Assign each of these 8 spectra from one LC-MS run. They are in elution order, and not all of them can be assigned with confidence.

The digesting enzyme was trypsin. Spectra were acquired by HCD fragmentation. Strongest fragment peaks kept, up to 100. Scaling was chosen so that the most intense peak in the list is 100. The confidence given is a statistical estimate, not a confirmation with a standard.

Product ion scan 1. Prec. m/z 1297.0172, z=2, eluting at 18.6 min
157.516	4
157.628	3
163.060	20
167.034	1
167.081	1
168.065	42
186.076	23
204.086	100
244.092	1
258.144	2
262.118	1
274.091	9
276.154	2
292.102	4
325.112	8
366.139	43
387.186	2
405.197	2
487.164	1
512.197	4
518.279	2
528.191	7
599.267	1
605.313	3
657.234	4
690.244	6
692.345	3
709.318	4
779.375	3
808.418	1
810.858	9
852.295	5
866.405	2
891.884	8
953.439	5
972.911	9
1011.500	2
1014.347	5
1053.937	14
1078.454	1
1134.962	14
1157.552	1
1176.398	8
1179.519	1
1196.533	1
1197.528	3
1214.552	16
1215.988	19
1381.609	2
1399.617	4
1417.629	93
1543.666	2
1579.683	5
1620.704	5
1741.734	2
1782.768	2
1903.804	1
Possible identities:
#1 FNSSSSSLEEK, glycosylated (about 1378 Da of glycan, composition uncertain) (90%)
Neutral mass: 2592.020 Da
Peak labels:
ion	m/z
ox HexNAc-2H2O	168.065
ox HexNAc-H2O	186.076
ox HexNAc	204.086
y2-H2O	258.144
b2	262.118
y2	276.154
ox HexHexNAc	366.139
y3-H2O	387.186
y3	405.197
y4	518.279
ox Hex2HexNAc	528.191
y5	605.313
y6	692.345
Y1++	709.318
y7	779.375
Y2++	810.858
y8	866.405
Y3++	891.884
y9	953.439
Y4++	972.911
Y5++	1053.937
Y0	1214.552
Y1	1417.629
Y2	1620.704
Y3	1782.768

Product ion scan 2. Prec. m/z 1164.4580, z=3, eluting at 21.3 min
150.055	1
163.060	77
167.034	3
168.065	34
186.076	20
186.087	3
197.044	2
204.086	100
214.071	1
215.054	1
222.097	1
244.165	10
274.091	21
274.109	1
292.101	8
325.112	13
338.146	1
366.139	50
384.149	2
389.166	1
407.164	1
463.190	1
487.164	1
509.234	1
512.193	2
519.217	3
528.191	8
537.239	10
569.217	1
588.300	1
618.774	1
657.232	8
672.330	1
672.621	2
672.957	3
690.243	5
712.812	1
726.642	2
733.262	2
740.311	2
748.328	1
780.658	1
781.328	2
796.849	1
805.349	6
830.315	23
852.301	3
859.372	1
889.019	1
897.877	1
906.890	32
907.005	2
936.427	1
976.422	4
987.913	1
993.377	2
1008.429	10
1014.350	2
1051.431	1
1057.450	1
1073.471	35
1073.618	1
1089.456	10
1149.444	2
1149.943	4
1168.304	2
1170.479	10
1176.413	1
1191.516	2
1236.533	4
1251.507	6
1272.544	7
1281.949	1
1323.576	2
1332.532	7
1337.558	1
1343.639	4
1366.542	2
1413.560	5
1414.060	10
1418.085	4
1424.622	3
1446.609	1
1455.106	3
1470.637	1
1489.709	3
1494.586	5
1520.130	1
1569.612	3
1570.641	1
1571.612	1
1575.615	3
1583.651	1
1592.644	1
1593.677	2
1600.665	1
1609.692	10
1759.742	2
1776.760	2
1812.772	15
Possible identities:
#1 NATSYPPMC[+57.0215]TQDPK, glycosylated (about 1882 Da of glycan, composition uncertain) (90%)
Neutral mass: 3490.352 Da
Peak labels:
ion	m/z
ox HexNAc-2H2O	168.065
ox HexNAc-H2O	186.076
b2	186.087
ox HexNAc	204.086
y2	244.165
ox NeuAc-H2O	274.091
ox NeuAc	292.101
ox HexHexNAc	366.139
a5	509.234
ox HexHexNAcFuc	512.193
b5-H2O	519.217
ox Hex2HexNAc	528.191
b5	537.239
y5	588.300
y10++	618.774
ox HexHexNAcNeuAc	657.232
Y2+++	672.621
Y2+++ isotope	672.957
y12++	712.812
Y3+++	726.642
int PMC[+57.0215]TQD	733.262
y6	748.328
Y4+++	780.658
Y0++	805.349
Y1++	906.890
y8	976.422
Y2++	1008.429
y9	1073.471
Y3++	1089.456
Y4++	1170.479
y10	1236.533
b11	1251.507
y11	1323.576
b12	1366.542
y12	1424.622
Y0	1609.692
Y1	1812.772

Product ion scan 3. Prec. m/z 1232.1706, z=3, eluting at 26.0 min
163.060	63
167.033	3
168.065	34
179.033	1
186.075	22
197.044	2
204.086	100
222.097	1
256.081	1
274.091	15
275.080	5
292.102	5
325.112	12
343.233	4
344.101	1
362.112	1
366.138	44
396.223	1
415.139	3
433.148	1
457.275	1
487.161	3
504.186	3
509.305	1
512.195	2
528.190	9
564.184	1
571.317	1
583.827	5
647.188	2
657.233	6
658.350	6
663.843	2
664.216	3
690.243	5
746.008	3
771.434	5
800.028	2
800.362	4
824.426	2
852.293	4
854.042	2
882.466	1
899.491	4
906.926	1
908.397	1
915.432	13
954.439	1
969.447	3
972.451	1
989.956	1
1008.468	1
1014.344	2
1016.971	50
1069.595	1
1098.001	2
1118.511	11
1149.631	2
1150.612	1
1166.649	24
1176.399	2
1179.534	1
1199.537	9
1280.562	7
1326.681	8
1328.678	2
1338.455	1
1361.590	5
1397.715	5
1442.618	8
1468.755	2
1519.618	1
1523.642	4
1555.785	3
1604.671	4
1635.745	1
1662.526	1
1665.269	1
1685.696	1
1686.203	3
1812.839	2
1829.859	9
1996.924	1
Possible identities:
#1 NC[+57.0215]SAAC[+57.0215]PGLQLSNNPVK plus an N-glycan near 1865 Da; its composition is open (90%)
Neutral mass: 3693.490 Da
Peak labels:
ion	m/z
ox HexNAc-2H2O	168.065
ox HexNAc-H2O	186.075
ox HexNAc	204.086
b2	275.080
y3	343.233
b3-H2O	344.101
b3	362.112
ox HexHexNAc	366.138
int PGLQ	396.223
b4-H2O	415.139
b4	433.148
y4	457.275
b5-NH3	487.161
b5	504.186
int PGLQL	509.305
ox Hex2HexNAc	528.190
y5	571.317
y11++	583.827
b6-NH3	647.188
y6	658.350
y12++	663.843
b6	664.216
Y2+++	746.008
y7	771.434
Y3+++	800.028
Y3+++ isotope	800.362
Y4+++	854.042
y8-NH3	882.466
y8	899.491
Y0++	915.432
Y1++	1016.971
y10	1069.595
Y2++	1118.511
y11-NH3	1149.631
y11	1166.649
Y3++	1199.537
Y4++	1280.562
y12	1326.681
Y5++	1361.590
y13	1397.715
y14	1468.755
y15	1555.785
Y0	1829.859

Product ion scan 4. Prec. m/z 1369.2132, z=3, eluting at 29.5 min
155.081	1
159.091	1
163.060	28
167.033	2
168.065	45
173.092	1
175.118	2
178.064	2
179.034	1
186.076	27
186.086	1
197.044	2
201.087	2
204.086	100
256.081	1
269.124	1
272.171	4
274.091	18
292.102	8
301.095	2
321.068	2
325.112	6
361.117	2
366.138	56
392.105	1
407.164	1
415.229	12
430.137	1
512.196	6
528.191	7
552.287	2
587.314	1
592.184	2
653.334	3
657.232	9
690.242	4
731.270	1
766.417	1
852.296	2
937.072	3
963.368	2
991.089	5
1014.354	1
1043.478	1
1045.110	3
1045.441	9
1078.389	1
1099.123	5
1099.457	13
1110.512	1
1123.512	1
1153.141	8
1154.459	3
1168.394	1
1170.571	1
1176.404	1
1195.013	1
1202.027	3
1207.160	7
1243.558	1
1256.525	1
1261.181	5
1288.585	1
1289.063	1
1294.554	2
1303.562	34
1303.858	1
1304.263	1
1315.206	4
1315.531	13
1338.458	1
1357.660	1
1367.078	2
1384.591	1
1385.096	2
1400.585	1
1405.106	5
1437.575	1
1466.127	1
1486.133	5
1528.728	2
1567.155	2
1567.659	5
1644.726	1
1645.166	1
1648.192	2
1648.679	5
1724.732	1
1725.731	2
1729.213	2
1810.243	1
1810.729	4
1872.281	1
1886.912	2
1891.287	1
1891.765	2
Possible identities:
#1 AEC[+57.0215]C[+57.0215]ASGNIDTAWSNLTHPGNK, glycosylated (about 1703 Da of glycan, composition uncertain) (90%)
Neutral mass: 4104.618 Da
Peak labels:
ion	m/z
int PG	155.081
immonium W	159.091
ox HexNAc-2H2O	168.065
a2	173.092
ox HexNAc-H2O	186.076
b2	201.087
ox HexNAc	204.086
int PGN	269.124
int C[+57.0215]C[+57.0215]	321.068
b3	361.117
ox HexHexNAc	366.138
int C[+57.0215]C[+57.0215]A	392.105
y4	415.229
ox Hex2HexNAc	528.191
y5	552.287
b5	592.184
y6	653.334
y7	766.417
Y2+++	937.072
b9	963.368
Y3+++	991.089
Y4+++	1045.110
Y4+++ isotope	1045.441
b10	1078.389
Y5+++	1099.123
Y5+++ isotope	1099.457
Y0++	1202.027
Y1++	1303.562
Y2++	1405.106
Y3++	1486.133
Y4++	1567.155
Y4++ isotope	1567.659
Y5++	1648.192

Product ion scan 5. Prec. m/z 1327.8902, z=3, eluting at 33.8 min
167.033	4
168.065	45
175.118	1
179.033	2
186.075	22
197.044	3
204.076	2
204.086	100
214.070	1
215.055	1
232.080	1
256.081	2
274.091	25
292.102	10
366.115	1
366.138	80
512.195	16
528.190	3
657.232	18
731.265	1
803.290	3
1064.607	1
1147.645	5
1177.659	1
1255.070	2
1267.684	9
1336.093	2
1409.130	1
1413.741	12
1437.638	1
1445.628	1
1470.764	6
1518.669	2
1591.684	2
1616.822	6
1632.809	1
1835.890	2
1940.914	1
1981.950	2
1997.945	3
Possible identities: unassigned
Neutral mass: 3980.649 Da

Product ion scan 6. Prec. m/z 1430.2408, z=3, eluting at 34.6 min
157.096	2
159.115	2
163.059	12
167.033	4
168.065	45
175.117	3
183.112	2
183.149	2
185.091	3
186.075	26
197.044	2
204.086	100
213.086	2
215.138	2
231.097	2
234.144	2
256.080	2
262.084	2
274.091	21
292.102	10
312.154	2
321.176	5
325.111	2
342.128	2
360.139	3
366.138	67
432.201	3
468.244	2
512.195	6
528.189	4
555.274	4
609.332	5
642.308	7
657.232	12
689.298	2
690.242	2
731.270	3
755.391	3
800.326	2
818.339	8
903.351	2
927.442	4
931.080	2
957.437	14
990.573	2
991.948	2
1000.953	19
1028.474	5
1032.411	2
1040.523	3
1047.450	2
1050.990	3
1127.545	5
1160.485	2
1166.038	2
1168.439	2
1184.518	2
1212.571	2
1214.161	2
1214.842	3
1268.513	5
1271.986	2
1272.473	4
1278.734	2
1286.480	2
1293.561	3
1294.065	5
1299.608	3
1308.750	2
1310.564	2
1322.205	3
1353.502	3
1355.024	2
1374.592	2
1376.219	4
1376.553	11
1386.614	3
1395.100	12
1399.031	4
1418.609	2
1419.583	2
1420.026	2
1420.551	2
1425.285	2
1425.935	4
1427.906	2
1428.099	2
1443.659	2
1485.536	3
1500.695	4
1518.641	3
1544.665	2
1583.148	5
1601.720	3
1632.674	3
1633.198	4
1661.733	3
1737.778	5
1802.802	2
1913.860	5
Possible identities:
#1 SPYYNVSDEISFHC[+57.0215]YDGYTLR, glycosylated (about 1703 Da of glycan, composition uncertain) (90%)
Neutral mass: 4287.701 Da
Peak labels:
ion	m/z
a2	157.096
ox HexNAc-2H2O	168.065
y1	175.117
b2	185.091
ox HexNAc-H2O	186.075
ox HexNAc	204.086
int TL	215.138
ox HexHexNAc	366.138
ox Hex2HexNAc	528.189
y5	609.332
y8	1047.450
y9	1184.518
Y0++	1293.561
Y0++ isotope	1294.065
Y1++	1395.100
y11	1418.609

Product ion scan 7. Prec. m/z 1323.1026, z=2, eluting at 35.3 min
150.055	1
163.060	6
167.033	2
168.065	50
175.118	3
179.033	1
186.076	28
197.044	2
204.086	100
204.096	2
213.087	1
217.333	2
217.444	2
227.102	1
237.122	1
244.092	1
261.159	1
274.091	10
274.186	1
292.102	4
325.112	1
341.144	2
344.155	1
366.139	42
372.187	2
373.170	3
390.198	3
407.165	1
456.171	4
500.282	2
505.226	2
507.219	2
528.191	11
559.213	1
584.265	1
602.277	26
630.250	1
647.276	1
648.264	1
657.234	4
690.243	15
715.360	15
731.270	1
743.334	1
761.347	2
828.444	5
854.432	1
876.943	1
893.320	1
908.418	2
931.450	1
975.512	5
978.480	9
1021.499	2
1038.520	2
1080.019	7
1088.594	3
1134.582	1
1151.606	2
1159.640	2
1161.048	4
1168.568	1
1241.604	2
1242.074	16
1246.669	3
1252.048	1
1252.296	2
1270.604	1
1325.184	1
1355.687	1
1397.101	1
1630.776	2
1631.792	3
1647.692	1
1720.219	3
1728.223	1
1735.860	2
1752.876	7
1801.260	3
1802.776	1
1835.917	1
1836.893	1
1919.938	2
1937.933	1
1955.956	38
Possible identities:
#1 YTGNASALFILPDQDK plus an N-glycan near 892 Da; its composition is open (90%)
Neutral mass: 2644.191 Da
Peak labels:
ion	m/z
ox HexNAc-2H2O	168.065
ox HexNAc-H2O	186.076
ox HexNAc	204.086
int PD	213.087
a2	237.122
int DQ	244.092
int LF	261.159
int PDQ	341.144
int TGNA	344.155
ox HexHexNAc	366.139
y3-H2O	372.187
y3-NH3	373.170
y3	390.198
int PDQD	456.171
y4	505.226
b5	507.219
ox Hex2HexNAc	528.191
y5-H2O	584.265
y5	602.277
b7-H2O	647.276
b7-NH3	648.264
y6	715.360
b8-NH3	761.347
y7	828.444
Y0++	876.943
b9-NH3	908.418
y8	975.512
Y1++	978.480
b10-NH3	1021.499
b10	1038.520
Y2++	1080.019
y9	1088.594
b11-NH3	1134.582
b11	1151.606
y10	1159.640
Y3++	1161.048
Y4++	1242.074
y11	1246.669
Y0	1752.876
Y1	1955.956

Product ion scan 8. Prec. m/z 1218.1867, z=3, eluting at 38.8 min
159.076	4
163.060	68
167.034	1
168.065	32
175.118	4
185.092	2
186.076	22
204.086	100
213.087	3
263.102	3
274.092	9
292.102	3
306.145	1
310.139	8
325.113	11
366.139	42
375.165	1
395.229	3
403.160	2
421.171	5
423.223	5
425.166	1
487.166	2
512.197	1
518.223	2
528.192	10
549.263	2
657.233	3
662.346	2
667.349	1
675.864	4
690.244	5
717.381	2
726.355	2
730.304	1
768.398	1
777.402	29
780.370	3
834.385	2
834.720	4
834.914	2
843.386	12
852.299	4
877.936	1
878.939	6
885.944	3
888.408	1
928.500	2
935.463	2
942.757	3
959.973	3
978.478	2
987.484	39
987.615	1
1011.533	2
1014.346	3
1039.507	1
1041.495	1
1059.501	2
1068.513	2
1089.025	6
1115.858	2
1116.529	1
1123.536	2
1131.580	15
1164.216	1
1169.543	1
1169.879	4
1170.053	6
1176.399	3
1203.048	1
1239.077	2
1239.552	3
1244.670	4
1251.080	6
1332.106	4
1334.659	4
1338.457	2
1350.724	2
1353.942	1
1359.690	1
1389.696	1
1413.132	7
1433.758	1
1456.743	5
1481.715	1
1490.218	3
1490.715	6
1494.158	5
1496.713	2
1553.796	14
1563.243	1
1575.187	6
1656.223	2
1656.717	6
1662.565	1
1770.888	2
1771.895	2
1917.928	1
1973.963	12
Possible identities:
#1 SAFDPPDIPVC[+57.0215]LLGNR carrying about 1882 Da of N-glycan of unsettled composition (90%)
Neutral mass: 3651.538 Da
Peak labels:
ion	m/z
b2	159.076
ox HexNAc-2H2O	168.065
y1	175.118
int DP-CO	185.092
ox HexNAc-H2O	186.076
ox HexNAc	204.086
int DP	213.087
int FD	263.102
ox NeuAc-H2O	274.092
ox NeuAc	292.102
b3	306.145
int DPP	310.139
ox HexHexNAc	366.139
b4-H2O	403.160
b4	421.171
int PPDI	423.223
int DPPD	425.166
ox HexHexNAcFuc	512.197
b5	518.223
ox Hex2HexNAc	528.192
ox HexHexNAcNeuAc	657.233
y12-NH3++	667.349
y12++	675.864
Y2+++	726.355
b7	730.304
Y3+++	780.370
Y4+++	834.385
Y4+++ isotope	834.720
b8	843.386
Y0++	885.944
Y5+++	888.408
y8	928.500
Y1++	987.484
b10	1039.507
Y2++	1089.025
Y3++	1170.053
Y4++	1251.080
Y5++	1332.106
y12	1350.724
Y0	1770.888
Y0 isotope	1771.895
Y1	1973.963